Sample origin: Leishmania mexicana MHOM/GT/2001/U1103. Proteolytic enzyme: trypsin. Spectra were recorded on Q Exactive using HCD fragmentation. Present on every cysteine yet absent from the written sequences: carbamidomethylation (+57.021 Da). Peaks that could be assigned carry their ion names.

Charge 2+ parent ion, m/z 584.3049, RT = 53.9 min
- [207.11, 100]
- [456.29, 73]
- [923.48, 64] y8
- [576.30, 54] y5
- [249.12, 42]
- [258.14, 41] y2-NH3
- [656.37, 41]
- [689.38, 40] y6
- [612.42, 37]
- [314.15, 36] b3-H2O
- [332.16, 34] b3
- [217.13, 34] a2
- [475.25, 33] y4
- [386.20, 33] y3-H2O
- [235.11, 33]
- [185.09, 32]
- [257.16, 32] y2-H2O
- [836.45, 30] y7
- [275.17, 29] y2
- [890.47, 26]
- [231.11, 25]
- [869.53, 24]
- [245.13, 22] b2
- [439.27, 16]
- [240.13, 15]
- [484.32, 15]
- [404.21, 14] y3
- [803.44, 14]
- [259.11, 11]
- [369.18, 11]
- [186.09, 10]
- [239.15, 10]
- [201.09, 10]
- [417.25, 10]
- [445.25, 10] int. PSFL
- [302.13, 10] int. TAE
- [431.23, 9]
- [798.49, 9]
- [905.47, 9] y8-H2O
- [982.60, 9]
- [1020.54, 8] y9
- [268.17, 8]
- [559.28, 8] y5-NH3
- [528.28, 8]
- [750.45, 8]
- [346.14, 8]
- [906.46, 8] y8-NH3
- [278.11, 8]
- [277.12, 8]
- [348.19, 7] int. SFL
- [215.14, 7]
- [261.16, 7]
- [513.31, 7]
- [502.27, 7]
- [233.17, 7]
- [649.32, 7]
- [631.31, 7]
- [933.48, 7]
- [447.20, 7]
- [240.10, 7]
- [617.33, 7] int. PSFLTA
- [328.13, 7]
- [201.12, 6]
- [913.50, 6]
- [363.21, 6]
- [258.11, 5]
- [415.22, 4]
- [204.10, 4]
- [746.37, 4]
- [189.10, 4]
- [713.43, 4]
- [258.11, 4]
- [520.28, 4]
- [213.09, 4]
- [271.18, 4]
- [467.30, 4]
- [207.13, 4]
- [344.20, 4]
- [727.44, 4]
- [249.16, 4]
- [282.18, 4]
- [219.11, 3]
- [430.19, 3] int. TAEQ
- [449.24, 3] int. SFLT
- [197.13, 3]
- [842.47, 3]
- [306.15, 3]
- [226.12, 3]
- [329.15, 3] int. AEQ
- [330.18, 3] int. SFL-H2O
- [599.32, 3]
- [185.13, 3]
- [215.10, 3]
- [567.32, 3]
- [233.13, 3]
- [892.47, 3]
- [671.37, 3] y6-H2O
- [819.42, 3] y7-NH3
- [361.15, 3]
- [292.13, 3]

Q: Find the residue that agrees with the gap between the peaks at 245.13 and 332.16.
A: Observed difference: 87.03. Matching residue: serine (S). Residue mass: 87.03.

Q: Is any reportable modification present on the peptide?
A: Modifications to report: none.

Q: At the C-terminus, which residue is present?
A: The residue is lysine (K).

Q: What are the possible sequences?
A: FPSFLTAEQK
ID confidence: very strong, 99%

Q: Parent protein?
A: Heat shock protein-like protein (LMXM_31_1940, E9B2X2), residues 304 to 313.